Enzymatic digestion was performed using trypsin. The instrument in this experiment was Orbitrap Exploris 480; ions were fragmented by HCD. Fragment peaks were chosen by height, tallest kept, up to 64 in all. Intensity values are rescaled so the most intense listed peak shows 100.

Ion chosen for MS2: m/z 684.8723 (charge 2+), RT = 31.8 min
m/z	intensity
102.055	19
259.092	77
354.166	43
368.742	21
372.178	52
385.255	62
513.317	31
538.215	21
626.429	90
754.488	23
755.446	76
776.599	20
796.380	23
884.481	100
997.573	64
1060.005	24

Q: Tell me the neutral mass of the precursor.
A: 1367.730 Da, the result of (m/z minus 1.00728) times 2.

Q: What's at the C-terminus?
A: R = arginine.

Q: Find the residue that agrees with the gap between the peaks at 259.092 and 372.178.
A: Taking the difference yields 113.086, in agreement with leucine or isoleucine (L/I), residue mass 113.084.

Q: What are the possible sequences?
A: EELLEEIQPLR [secure, 99%]

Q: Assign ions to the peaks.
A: 102.055: a1, 259.092: b2, 354.166: b3-H2O, 372.178: b3, 385.255: y3, 513.317: y4, 755.446: y6, 884.481: y7, 997.573: y8

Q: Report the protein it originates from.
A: 5,10-methylenetetrahydrofolate reductase (CPZ25_011930, A0A4P9C970), residues 190 to 200.

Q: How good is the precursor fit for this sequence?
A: The calculated m/z comes out at 684.8721, for an error of +0.3 ppm.